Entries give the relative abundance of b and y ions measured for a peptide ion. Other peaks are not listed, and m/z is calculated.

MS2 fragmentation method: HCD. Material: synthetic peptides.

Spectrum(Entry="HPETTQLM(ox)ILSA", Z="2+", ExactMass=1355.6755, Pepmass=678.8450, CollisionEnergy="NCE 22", mz_array=np.array([177.087, 235.119, 290.171, 403.255, 404.203, 477.721, 534.263, 550.291, 590.805, 634.321, 663.375, 694.315, 807.400, 954.435, 1067.519, 1180.603]), intensity_array=np.array([15, 2, 12, 4, 4, 71, 100, 2, 55, 41, 1, 3, 10, 45, 51, 15]), ion=["y2", "b2", "y3", "y4", "b7 2+", "b8 2+", "b9 2+", "y5", "b10 2+", "b11 2+", "y6", "b6", "b7", "b8", "b9", "b10"])

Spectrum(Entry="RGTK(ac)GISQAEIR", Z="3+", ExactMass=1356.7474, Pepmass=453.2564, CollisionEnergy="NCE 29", mz_array=np.array([158.092, 175.119, 214.130, 243.145, 271.656, 288.203, 308.674, 315.178, 328.198, 352.190, 371.714, 417.246, 435.743, 471.262, 485.283, 488.283, 542.305, 616.341, 655.389, 703.373, 742.421, 816.457, 870.479, 873.479]), intensity_array=np.array([1, 12, 1, 14, 21, 29, 1, 2, 4, 3, 20, 18, 1, 2, 24, 59, 100, 42, 38, 71, 11, 1, 3, 3]), ion=["b3 2+", "y1", "b2", "b4 2+", "b5 2+", "y2", "y5 2+", "b3", "b6 2+", "y6 2+", "b7 2+", "y3", "b8 2+", "b9 2+", "b4", "y4", "b5", "y5", "b6", "y6", "b7", "y7", "b8", "y8"])

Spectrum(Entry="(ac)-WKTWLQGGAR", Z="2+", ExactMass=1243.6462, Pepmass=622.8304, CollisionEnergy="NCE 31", mz_array=np.array([175.119, 303.178, 357.192, 360.199, 458.240, 488.258, 508.785, 601.342, 644.319, 757.403, 787.421, 885.462, 888.469, 1016.564]), intensity_array=np.array([4, 2, 7, 16, 17, 25, 63, 39, 3, 2, 61, 1, 100, 13]), ion=["y1", "y3", "b2", "y4", "b3", "y5", "y9 2+", "y6", "b4", "b5", "y7", "b6", "y8", "y9"])

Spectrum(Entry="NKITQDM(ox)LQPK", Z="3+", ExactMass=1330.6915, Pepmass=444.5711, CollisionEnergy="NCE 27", mz_array=np.array([147.113, 244.166, 316.675, 350.685, 356.229, 372.224, 374.189, 424.203, 438.218, 457.277, 480.745, 485.308, 488.742, 585.336, 609.332, 632.344, 700.362, 747.371, 847.398, 875.429, 960.482, 976.477]), intensity_array=np.array([16, 100, 3, 7, 28, 14, 4, 9, 4, 17, 4, 43, 9, 7, 8, 21, 22, 41, 11, 9, 8, 4]), ion=["y1", "y2", "y5 2+", "b6 2+", "b3", "y3", "y6 2+", "b7 2+", "y7 2+", "b4", "b8 2+", "y4", "y8 2+", "b5", "y10 2+", "y5", "b6", "y6", "b7", "y7", "b8", "y8"])

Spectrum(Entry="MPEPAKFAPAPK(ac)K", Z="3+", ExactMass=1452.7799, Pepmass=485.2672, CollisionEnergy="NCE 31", mz_array=np.array([147.113, 229.101, 291.684, 317.218, 327.203, 358.143, 414.271, 464.784, 485.308, 500.303, 526.233, 548.829, 582.361, 613.351, 653.398, 654.328, 661.877, 800.466, 872.433, 928.561, 999.599, 1096.651]), intensity_array=np.array([11, 3, 39, 9, 3, 16, 100, 9, 41, 3, 3, 74, 73, 7, 24, 3, 29, 22, 4, 6, 5, 16]), ion=["y1", "b2", "y5 2+", "y2", "y6 2+", "b3", "y3", "y8 2+", "y4", "y9 2+", "b5", "y10 2+", "y5", "y11 2+", "y6", "b6", "y12 2+", "y7", "b8", "y8", "y9", "y10"])

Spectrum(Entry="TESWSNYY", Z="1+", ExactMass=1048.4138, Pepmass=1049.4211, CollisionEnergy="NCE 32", mz_array=np.array([182.081, 231.098, 318.130, 345.145, 504.209, 546.219, 591.241, 868.347]), intensity_array=np.array([8, 89, 100, 57, 9, 9, 11, 20]), ion=["y1", "b2", "b3", "y2", "b4", "y4", "b5", "b7"])

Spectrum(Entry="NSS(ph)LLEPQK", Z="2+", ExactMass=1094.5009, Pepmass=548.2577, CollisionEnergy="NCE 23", mz_array=np.array([147.113, 202.082, 275.171, 369.081, 372.224, 482.165, 491.236, 501.267, 595.249, 614.351, 724.291, 727.435, 894.433, 949.403, 981.465]), intensity_array=np.array([16, 28, 2, 8, 100, 6, 13, 50, 16, 47, 18, 27, 36, 4, 6]), ion=["y1", "b2", "y2", "b3", "y3", "b4", "y8 2+", "y4", "b5", "y5", "b6", "y6", "y7", "b8", "y8"])

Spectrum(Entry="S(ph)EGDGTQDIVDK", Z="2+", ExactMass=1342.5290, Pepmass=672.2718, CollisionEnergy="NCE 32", mz_array=np.array([147.113, 262.140, 297.048, 354.070, 361.208, 474.292, 524.251, 589.319, 717.378, 818.425, 875.447, 990.474, 1047.495, 1176.538]), intensity_array=np.array([43, 100, 7, 4, 79, 34, 3, 47, 37, 37, 98, 87, 75, 7]), ion=["y1", "y2", "b2", "b3", "y3", "y4", "y10 2+", "y5", "y6", "y7", "y8", "y9", "y10", "y11"])

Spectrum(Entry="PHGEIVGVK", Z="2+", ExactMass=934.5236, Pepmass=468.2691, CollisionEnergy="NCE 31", mz_array=np.array([147.113, 235.119, 246.181, 303.203, 402.271, 419.743, 421.183, 515.355, 534.267, 633.336, 644.398, 690.357, 701.419]), intensity_array=np.array([30, 47, 6, 15, 7, 100, 5, 6, 5, 3, 4, 14, 62]), ion=["y1", "b2", "y2", "y3", "y4", "y8 2+", "b4", "y5", "b5", "b6", "y6", "b7", "y7"])

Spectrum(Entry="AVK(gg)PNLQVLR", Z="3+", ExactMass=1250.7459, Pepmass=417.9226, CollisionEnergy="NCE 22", mz_array=np.array([171.113, 175.119, 194.139, 207.129, 258.169, 288.203, 312.677, 314.711, 369.219, 387.271, 413.251, 420.259, 433.248, 482.782, 510.303, 515.330, 539.324, 541.327, 590.862, 624.346, 628.414, 737.430, 742.457, 839.510, 865.489]), intensity_array=np.array([22, 8, 2, 2, 5, 24, 4, 8, 14, 80, 34, 40, 5, 2, 6, 69, 3, 100, 4, 34, 12, 13, 5, 9, 3]), ion=["b2", "y1", "y3 2+", "b3 2+", "y4 2+", "y2", "b5 2+", "y5 2+", "b6 2+", "y3", "b3", "y7 2+", "b7 2+", "b8 2+", "b4", "y4", "b9 2+", "y8 2+", "y9 2+", "b5", "y5", "b6", "y6", "y7", "b7"])

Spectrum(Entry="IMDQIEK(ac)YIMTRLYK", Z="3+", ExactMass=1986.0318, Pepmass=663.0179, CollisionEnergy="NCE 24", mz_array=np.array([245.132, 360.159, 693.876, 750.418, 811.449, 814.447, 871.961, 924.534, 937.481]), intensity_array=np.array([9, 2, 9, 9, 2, 10, 100, 2, 43]), ion=["b2", "b3", "y10 2+", "y11 2+", "y6", "y12 2+", "y13 2+", "y7", "y14 2+"])